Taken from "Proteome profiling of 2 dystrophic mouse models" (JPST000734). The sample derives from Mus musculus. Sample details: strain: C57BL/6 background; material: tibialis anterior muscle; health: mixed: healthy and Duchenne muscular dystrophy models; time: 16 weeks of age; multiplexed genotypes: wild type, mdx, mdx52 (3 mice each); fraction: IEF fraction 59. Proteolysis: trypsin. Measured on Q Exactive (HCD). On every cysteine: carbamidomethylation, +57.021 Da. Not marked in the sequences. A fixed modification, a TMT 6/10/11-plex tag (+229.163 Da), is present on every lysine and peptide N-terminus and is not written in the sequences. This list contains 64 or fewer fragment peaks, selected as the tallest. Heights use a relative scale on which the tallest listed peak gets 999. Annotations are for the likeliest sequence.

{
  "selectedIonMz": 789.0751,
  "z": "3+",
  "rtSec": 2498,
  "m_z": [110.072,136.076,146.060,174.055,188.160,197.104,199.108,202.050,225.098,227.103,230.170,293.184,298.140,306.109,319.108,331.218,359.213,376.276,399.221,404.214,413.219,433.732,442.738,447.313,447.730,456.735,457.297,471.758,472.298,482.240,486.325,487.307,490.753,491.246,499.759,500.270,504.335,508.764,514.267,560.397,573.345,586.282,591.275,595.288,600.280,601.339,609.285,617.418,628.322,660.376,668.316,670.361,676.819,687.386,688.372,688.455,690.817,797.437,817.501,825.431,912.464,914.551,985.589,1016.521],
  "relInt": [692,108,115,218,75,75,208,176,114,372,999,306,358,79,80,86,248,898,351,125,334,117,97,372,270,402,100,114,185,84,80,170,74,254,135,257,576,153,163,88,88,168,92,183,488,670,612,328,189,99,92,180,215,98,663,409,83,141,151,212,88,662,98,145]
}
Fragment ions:
- y1 +K, 376.28
- y2 +Q, 504.34
- y3 +L, 617.42
- y4 +A, 688.46
- y5 +E, 817.50
- y6 +P, 914.55
- y7 +A, 985.59
- b1 +E, 359.21
- b2 +L, 472.30
- b3 +E, 601.34
- b4 +S, 688.37
- b5 +H, 825.43
- b5(2+), 413.22
- b6 +S, 912.46
- b6(2+), 456.74
- b8(2+) +SW[+31.9898], 609.29
- b9(2+) +Y, 690.82
- y2-H2O, 486.33
- y2-NH3, 487.31
- b4-H2O, 670.36
- b5-H2O(2+), 404.21
- b6-H2O(2+), 447.73
- b7-H2O(2+), 491.25
- b8-H2O(2+), 600.28
- a1, 331.22
- a3, 573.35
- a4, 660.38
- a5, 797.44
- internal-SH-CO, 197.10
- internal-PE-CO, 199.11
- internal-SH, 225.10
- internal-PE, 227.10
- internal-APE, 298.14
- internal-SW[+31.9898], 306.11
- imm. H, 110.07
- imm. Y, 136.08
- intact tag, 230.17
Top candidate: ELESHSSW[+31.9898]YAPEALQK
Match probability: 90%
PTMs: dioxidation on W8; Chemical formula: C100[13C]8H163N23[15N]2O34; Precursor error: +1.3 ppm; Share of listed intensity explained: 73%; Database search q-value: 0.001; Protein: Stromal interaction molecule 1 (Stim1, P70302); Protein positions: 334-349; Residues whose order the peaks leave open: S7-W8